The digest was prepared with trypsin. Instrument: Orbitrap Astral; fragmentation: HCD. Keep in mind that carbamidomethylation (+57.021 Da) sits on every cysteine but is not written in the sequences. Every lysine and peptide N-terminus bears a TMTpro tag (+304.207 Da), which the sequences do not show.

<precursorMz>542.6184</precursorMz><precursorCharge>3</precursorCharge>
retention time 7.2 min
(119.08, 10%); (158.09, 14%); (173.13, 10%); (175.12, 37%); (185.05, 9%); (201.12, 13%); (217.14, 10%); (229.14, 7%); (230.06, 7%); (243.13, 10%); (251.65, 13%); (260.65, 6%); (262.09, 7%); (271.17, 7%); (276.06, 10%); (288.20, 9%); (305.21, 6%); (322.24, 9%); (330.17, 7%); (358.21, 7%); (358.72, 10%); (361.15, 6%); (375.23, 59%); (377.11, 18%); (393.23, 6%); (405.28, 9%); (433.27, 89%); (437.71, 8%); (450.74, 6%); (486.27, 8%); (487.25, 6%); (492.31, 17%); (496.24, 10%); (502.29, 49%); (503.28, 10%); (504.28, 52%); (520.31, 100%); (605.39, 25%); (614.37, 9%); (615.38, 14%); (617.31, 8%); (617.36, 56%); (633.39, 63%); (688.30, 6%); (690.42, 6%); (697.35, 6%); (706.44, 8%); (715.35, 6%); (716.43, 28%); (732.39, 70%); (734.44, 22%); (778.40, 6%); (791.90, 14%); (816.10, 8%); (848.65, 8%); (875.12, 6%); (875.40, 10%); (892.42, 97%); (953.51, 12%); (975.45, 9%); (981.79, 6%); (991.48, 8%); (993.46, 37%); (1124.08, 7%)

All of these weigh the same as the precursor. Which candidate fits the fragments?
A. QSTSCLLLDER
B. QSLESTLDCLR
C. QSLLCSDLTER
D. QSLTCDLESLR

QSLTCDLESLR, listed as D. b and y ions that find a matching peak: 3 for A, 6 for B, 5 for C and 12 for D.

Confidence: near certain
Peaks accounted for: 175.12: y1+ +R; 288.20: y2+ +L; 375.23: y3+ +S; 504.28: y4+ +E; 617.36: y5+ +L; 732.39: y6+ +D; 892.42: y7+ +C; 993.46: y8+ +T; 433.27: b1+ +Q; 520.31: b2+ +S; 633.39: b3+ +L; 734.44: b4+ +T; 158.09: y1-NH3+; 271.17: y2-NH3+; 358.21: y3-NH3+; 486.27: y4-H2O+; 487.25: y4-NH3+; 715.35: y6-NH3+; 437.71: y7-H2O++; 975.45: y8-H2O+; 502.29: b2-H2O+; 503.28: b2-NH3+; 615.38: b3-H2O+; 716.43: b4-H2O+; 991.48: b6-H2O+; 405.28: a1+; 492.31: a2+; 605.39: a3+; 706.44: a4+; 173.13: int SL-CO; 201.12: int SL; 243.13: int LE; 262.09: int TC; 276.06: int CD; 330.17: int LES; 377.11: int TCD; 305.21: intact tag